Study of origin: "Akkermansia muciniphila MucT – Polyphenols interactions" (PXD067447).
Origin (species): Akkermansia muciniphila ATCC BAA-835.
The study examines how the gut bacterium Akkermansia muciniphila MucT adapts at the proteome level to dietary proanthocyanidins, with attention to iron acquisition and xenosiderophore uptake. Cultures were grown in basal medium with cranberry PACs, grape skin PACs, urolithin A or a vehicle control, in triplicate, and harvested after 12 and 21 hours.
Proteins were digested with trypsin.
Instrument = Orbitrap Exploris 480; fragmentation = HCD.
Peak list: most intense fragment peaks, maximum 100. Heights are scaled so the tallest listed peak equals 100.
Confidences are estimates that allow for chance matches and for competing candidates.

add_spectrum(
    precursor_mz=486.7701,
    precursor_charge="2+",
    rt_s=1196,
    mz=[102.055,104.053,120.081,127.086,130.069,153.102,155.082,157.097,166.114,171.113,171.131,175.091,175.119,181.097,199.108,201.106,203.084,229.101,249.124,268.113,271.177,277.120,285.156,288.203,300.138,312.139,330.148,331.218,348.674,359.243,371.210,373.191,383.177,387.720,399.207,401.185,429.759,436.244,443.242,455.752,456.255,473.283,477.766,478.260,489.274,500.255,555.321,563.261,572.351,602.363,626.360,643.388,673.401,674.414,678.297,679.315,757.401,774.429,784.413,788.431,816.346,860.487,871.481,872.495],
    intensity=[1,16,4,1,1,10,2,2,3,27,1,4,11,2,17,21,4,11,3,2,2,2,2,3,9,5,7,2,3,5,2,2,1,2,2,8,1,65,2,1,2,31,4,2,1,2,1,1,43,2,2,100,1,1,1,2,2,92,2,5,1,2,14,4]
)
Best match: TPMAVNALR, probability 0.99
Elemental formula: C41H73N13O12S
Theoretical neutral mass: 971.5222 Da
Precursor mass error: +3.5 ppm
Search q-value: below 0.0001
Measured neutral mass: 971.526 Da
Stretches of unproven order: none
Matched peaks:
104.053: M immonium
171.113: a2
175.091: internal MA-CO
175.119: y1
181.097: b2-H2O
199.108: b2
201.106: internal PM-CO
203.084: internal MA
229.101: internal PM
271.177: y2-NH3
285.156: internal AVN
288.203: y2
300.138: internal PMA
312.139: b3-H2O
330.148: b3
359.243: y3
373.191: a4
383.177: b4-H2O
387.720: y7^2
399.207: internal PMAV
401.185: b4
436.244: y8^2
456.255: y4-NH3
473.283: y4
477.766: parent-H2O^2
478.260: parent-NH3^2
500.255: b5
555.321: y5-NH3
572.351: y5
626.360: y6-NH3
643.388: y6
757.401: y7-NH3
774.429: y7
871.481: y8